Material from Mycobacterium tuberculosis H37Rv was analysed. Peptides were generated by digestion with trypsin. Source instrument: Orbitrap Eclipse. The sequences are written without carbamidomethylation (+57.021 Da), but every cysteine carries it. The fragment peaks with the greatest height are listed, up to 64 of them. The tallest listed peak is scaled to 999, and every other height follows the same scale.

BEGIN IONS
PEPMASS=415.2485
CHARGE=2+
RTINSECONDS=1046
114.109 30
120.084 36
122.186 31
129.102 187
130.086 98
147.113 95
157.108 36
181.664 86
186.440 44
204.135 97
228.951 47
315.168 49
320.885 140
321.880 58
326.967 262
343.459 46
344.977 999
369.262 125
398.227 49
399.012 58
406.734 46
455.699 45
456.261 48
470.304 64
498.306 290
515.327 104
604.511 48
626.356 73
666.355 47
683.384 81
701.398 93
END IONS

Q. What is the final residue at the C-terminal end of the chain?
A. Residue: lysine (K).

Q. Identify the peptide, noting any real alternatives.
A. RLVEQGK (firm)

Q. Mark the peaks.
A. 147.113: y1+ +K, 204.135: y2+ +G, 369.262: b3+ +RLV, 498.306: b4+ +E, 626.356: b5+ +Q, 683.384: b6+ +G, 129.102: y1-H2O+, 130.086: y1-NH3+, 315.168: y3-NH3+, 666.355: b6-NH3+, 406.734: p-NH3++

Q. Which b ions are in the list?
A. b3, b4, b5 and b6.